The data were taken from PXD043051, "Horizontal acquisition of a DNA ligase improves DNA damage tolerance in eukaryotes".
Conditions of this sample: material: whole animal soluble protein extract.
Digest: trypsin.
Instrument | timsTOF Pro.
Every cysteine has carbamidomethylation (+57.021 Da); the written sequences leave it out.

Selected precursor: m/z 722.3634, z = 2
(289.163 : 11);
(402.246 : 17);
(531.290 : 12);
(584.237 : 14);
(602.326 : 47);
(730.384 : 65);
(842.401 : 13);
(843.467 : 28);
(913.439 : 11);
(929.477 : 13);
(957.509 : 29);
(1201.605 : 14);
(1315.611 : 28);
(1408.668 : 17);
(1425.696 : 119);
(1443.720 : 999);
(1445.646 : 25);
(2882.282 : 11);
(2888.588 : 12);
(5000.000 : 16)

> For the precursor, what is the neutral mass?
Take the m/z, subtract 1.00728, multiply what remains by 2, and you get 1442.712 Da.

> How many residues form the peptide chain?
Its length is 12 residues.

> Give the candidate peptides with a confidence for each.
KDNENLQAELNR
Match probability: 0.99

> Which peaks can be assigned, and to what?
289.163: y2; 402.246: y3; 531.290: y4; 584.237: b5-NH3; 602.326: y5; 730.384: y6; 842.401: b7; 843.467: y7; 913.439: b8; 957.509: y8; 1315.611: y11; 1443.720: parent